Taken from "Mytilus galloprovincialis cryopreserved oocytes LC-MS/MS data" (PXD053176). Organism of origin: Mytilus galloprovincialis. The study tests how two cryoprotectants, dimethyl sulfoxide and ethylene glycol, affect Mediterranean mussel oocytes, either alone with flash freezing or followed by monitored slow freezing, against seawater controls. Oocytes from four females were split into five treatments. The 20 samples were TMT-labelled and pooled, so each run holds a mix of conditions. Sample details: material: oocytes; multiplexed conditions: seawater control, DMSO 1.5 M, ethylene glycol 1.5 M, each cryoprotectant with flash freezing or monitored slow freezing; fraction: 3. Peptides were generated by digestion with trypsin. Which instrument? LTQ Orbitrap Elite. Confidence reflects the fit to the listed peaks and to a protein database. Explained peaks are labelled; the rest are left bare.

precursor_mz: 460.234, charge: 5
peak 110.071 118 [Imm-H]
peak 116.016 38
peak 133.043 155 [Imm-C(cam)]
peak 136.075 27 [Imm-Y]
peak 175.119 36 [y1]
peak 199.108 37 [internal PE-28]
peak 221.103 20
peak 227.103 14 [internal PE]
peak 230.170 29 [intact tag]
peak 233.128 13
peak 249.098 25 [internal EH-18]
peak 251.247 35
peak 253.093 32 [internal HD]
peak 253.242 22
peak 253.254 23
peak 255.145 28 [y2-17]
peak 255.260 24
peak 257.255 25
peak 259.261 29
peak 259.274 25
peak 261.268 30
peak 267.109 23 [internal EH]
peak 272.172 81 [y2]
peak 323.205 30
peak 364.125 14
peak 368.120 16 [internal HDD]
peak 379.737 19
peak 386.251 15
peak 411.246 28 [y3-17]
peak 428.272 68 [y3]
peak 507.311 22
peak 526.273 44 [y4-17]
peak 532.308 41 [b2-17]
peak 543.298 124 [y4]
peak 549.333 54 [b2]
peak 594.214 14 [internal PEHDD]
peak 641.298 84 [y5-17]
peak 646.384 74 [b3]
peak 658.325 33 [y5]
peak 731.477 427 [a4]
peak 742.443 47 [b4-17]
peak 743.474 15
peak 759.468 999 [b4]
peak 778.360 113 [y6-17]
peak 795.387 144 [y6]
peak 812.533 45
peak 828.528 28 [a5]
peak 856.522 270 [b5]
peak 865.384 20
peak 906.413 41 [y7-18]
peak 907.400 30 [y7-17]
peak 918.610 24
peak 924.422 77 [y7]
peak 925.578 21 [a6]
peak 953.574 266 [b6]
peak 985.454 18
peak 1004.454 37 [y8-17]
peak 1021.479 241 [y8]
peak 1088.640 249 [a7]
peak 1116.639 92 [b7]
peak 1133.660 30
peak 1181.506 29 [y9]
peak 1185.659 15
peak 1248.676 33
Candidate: [TMT6plex]-YRPLPPYC[Carbamidomethyl]PEHDDRPR - near certain
Elemental formula: C99[13C]4H154N29[15N]O28S; Calculated monoisotopic mass: 2296.1374 Da; Share of listed intensity explained: 88%; Bond coverage: 14 of 15